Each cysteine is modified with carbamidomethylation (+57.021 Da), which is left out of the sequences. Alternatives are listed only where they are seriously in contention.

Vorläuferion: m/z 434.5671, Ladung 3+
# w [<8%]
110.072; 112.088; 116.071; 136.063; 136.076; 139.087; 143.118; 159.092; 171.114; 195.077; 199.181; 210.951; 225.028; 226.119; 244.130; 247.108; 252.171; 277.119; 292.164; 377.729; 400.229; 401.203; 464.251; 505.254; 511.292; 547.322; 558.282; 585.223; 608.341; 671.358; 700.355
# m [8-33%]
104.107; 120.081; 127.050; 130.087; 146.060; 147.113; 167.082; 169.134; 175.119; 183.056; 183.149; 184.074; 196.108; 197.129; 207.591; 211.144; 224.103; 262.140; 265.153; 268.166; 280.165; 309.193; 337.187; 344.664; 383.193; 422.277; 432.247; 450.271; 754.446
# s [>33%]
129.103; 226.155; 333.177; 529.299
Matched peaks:
y1 +K: 147.113
y2 +D: 262.140
y3 +A: 333.177
y4 +V: 432.247
y5 +P: 529.299
y5^2+: 265.153
y7 +PK: 754.446
y7^2+: 377.729
b2 +GS(ph): 225.028
y1-H2O: 129.103
y1-NH3: 130.087
y2-H2O: 244.130
y5-H2O: 511.292
b2-H3PO4: 127.050
b3-H3PO4: 224.103
b4-H3PO4: 337.187
b5-H3PO4: 450.271
b6-H3PO4: 547.322
internal-PVA: 268.166
internal-PVAD: 383.193
internal-PKPV: 422.277
internal-PKPVAD: 608.341
Candidate sequences:
  GS(ph)PIIPKPVADK: 99%
Modified residues: phosphorylation on S2 | Formula: C56H97N14O19P | Precursor mass error: +0.2 ppm | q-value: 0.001 | Protein match: 2-isopropylmalate synthase (leu-4, Q7SFM2) | Position in protein: 584-595 | Species: Neurospora crassa | Precursor neutral mass: 1300.679 Da | Peptide ends: one end was not made by the enzyme | Order not shown by the fragments: G1-S2, P3-I5, P6-K7

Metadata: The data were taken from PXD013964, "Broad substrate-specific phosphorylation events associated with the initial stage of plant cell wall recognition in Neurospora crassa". Source organism: Neurospora crassa. Proteolytic enzyme: trypsin. MS instrument: Q Exactive.